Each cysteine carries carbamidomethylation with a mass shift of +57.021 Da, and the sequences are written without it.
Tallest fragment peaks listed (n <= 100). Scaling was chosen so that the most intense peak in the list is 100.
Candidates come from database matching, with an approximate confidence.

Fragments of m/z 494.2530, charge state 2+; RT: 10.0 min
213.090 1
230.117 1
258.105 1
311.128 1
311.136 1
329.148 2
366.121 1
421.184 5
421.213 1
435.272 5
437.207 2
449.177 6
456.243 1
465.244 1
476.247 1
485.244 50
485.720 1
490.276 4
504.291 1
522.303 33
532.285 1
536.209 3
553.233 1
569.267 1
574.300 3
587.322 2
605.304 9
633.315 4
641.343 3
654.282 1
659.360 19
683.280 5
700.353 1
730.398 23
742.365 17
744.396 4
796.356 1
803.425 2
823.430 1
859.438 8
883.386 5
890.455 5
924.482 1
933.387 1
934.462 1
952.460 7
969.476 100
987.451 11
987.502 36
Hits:
1) QEAHSFIR | confident, 99%
Mods: none; Molecular formula: C43H66N14O13; Calculated mass: 986.4934 Da; Mass error: -2.0 ppm; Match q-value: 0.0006; Taxon: Akkermansia muciniphila; Precursor neutral mass: 986.491 Da
Peak identities: {"a2": 230.117, "b2": 258.105, "b3-18": 311.136, "b3": 329.148, "y7-18(2+)": 421.213, "y3": 435.272, "b4-17": 449.177, "precursor-18(2+)": 485.244, "y4-18": 504.291, "y4": 522.303, "b5-17": 536.209, "b5": 553.233, "y5-18": 641.343, "y5": 659.360, "b6-17": 683.280, "y6": 730.398, "b7-17": 796.356, "y7": 859.438, "precursor": 987.502}

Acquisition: This sample is of Akkermansia muciniphila ATCC BAA-835 origin. The sample: strain: ATCC BAA-835; treatment: monoculture; medium: BHI base medium; material: cell pellet; time: 24 h. The protease used was trypsin. Mass spectrometer used: timsTOF Pro.